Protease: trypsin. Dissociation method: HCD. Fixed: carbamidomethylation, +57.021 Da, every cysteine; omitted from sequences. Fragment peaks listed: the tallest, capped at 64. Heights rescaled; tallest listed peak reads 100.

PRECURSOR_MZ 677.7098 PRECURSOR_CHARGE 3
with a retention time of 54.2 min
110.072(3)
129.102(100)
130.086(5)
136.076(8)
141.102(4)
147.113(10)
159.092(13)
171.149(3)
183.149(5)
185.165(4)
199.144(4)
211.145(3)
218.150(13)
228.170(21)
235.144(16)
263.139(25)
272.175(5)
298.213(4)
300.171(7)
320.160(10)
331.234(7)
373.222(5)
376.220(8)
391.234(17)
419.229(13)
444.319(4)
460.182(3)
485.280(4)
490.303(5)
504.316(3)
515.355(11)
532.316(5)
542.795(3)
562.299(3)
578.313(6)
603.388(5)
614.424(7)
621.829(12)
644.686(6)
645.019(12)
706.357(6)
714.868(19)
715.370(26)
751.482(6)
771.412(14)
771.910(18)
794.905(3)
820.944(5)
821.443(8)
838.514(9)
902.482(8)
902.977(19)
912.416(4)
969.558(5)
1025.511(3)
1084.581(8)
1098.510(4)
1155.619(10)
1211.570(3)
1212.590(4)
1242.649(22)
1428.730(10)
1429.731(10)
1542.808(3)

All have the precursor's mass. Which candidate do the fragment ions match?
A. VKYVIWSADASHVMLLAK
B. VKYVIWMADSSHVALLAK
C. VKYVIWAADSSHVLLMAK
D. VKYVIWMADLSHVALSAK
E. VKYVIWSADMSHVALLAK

Pick E, VKYVIWSADMSHVALLAK.

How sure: 99%
Fragment matches:
129.102,y1-H2O
715.370,y13 2+ isotope
263.139,int YV
1242.649,y12
228.170,b2
714.868,y13 2+
771.910,y14 2+ isotope
391.234,b3
235.144,int YV-CO
771.412,y14 2+
159.092,imm(W)
218.150,y2
621.829,y12 2+
645.019,y17 3+ isotope
515.355,y5
1429.731,y13 isotope
1155.619,y11
1428.730,y13
147.113,y1
838.514,y8
1084.581,y10
821.443,y15 2+ isotope
136.076,imm(Y)
902.482,y16 2+
614.424,y6
300.171,int IW
331.234,y3
751.482,y7
706.357,y13-NH3 2+
644.686,y17 3+
578.313,y11 2+
969.558,y9
272.175,int IW-CO
603.388,b5
820.944,y15 2+
490.303,b4
373.222,b3-H2O
130.086,y1-NH3
444.319,y4
485.280,y9 2+
298.213,int ALL
562.299,int YVIW
110.072,imm(H)
460.182,int WSAD
504.316,int KYVI
211.145,b2-NH3
542.795,y10 2+